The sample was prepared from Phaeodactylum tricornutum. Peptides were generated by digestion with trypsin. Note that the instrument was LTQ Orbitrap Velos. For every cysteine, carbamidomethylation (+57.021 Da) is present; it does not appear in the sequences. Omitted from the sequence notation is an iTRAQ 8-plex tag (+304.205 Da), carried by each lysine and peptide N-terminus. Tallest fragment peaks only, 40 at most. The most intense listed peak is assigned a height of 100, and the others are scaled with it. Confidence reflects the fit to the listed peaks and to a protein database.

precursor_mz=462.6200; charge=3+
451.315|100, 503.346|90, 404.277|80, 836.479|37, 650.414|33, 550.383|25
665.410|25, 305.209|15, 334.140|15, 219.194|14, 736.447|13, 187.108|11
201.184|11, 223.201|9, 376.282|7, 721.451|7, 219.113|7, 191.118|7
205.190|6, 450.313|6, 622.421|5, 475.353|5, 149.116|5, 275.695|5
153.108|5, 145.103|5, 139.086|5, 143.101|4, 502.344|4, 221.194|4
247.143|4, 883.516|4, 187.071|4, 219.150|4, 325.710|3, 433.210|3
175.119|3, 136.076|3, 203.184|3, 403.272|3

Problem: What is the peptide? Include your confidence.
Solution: VVFADVK - good, 90%

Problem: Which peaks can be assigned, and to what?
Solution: 187.071 is AD internal; 191.118 is FA-CO internal; 219.113 is FA internal; 219.150 is VF-CO internal; 247.143 is VF internal; 275.695 is y2++; 305.209 is tag ion; 334.140 is FAD internal; 376.282 is a1; 404.277 is b1; 451.315 is y1; 475.353 is a2; 503.346 is b2; 550.383 is y2; 622.421 is a3; 650.414 is b3; 665.410 is y3; 721.451 is b4; 736.447 is y4; 836.479 is b5; 883.516 is y5

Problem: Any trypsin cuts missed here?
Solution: Missed sites: 0.

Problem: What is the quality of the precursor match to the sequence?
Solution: Using the theoretical m/z of 462.6253, one obtains an error of -11.4 ppm.

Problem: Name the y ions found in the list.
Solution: y1, y2, y3, y4 and y5.

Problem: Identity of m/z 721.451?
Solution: m/z 721.451 is labelled b4, which refers to the first 4 residues (VVFA), charge 1+.